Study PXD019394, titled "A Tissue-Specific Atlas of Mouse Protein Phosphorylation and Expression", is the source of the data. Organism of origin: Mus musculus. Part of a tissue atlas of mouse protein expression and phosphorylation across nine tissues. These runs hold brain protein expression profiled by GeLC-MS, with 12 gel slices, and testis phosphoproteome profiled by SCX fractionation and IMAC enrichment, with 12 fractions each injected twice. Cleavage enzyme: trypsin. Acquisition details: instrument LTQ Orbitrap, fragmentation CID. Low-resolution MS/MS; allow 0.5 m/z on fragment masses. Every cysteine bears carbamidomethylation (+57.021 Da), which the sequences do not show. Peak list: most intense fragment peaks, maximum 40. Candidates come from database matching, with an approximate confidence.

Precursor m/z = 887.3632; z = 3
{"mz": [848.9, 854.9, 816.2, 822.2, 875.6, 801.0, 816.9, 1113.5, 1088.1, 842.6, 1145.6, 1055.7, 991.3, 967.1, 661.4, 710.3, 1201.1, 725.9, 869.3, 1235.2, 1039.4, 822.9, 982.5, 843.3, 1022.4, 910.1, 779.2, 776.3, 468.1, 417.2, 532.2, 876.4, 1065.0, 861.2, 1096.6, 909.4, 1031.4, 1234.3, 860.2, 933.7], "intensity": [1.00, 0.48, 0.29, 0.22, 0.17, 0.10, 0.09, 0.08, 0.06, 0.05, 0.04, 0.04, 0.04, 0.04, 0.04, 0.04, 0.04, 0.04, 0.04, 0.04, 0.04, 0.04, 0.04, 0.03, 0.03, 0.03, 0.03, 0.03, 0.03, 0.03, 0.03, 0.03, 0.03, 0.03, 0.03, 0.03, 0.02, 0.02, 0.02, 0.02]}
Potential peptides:
#1 EIQDLEDTERAHS[Phospho]S[Phospho]LDEDLER [very low, 35%]
#2 EIQDLEDT[Phospho]ERAHS[Phospho]SLDEDLER [very low, 35%]
#3 EIQDLEDT[Phospho]ERAHSS[Phospho]LDEDLER [very low, 20%]
Protein's organism: Mus musculus
Neutral mass: 2659.068 Da
Ion assignments (first sequence): y(3) 417.2, y(4) 532.2, y(5) 661.4, y(6) 776.3, y(19)-H2O+++ or y(19)-NH3+++ 801.0, b(7) 843.3, precursor-H3PO4+++ 854.9, y(14)++ 909.4, y(15)++ 967.1, y(16)-H3PO4++ 982.5, y(16)++ 1031.4, b(17)++ 1065.0, y(17)++ 1088.1, y(18)-H3PO4++ 1096.6, y(18)++ 1145.6